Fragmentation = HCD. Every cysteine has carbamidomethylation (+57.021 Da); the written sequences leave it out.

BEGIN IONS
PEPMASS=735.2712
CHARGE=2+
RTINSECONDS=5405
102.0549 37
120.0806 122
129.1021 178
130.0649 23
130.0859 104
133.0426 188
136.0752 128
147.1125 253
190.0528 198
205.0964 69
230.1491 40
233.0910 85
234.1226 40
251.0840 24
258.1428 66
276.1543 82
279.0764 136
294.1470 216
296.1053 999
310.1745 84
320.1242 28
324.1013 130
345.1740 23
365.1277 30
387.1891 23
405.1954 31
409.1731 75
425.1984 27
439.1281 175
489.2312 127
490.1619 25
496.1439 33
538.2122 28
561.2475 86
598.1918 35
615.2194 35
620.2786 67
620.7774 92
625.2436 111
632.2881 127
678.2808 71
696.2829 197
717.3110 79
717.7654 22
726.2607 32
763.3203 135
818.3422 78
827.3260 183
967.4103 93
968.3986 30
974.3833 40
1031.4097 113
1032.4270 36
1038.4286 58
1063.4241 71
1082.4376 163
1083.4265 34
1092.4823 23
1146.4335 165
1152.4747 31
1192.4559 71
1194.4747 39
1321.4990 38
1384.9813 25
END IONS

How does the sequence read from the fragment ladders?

The precursor at m/z 735.2712 with charge 2+ has a neutral mass of 1468.528 Da.

y ions in order from the C-terminus, measured from water plus a proton (19.018):
y1 147.1125: +128.0947 = K
y2 294.1470: +147.0345 = M(+15.99)
y3 409.1731: +115.0261 = D
y4 538.2122: +129.0391 = E
y5 625.2436: +87.0314 = S
y6 696.2829: +71.0393 = A
y7 827.3260: +131.0431 = M
y8 974.3833: +147.0573 = F
y9 1031.4097: +57.0264 = G
y10 1146.4335: +115.0238 = D
Going from the last y ion to the whole peptide (MH+): 323.10 = a mass that would fit C(+57.02) + Y

b ions in order from the N-terminus, measured from a proton (1.007):
b2 324.1013: +323.0940 = a mass that would fit C(+57.02) + Y
b3 439.1281: +115.0268 = D
b4 496.1439: +57.0158 = G

So far the sequence reads [323.0940]DGFMASEDM(ox)K, with masses in place of the unread parts.

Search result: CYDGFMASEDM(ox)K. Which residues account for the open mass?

C(cam)Y accounts for the 323.0940 gap (calc. 323.094).
Its calculated mass is 1468.531 Da, and the precursor gives 1468.528.

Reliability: very high, 99%
Assignments: 102.0549 imm E, 120.0806 imm F, 129.1021 y1-18, 130.0859 y1-17, 133.0426 a1, 136.0752 imm Y, 147.1125 y1, 205.0964 internal GF, 230.1491 y2-64, 294.1470 y2, 296.1053 a2, 320.1242 internal DGF, 324.1013 b2, 345.1740 y3-64, 409.1731 y3, 439.1281 b3, 496.1439 b4, 538.2122 y4, 561.2475 y5-64, 625.2436 y5, 632.2881 y6-64, 678.2808 y6-18, 696.2829 y6, 726.2607 prec-18^2, 763.3203 y7-64, 827.3260 y7, 967.4103 y9-64, 974.3833 y8, 1031.4097 y9, 1082.4376 y10-64, 1146.4335 y10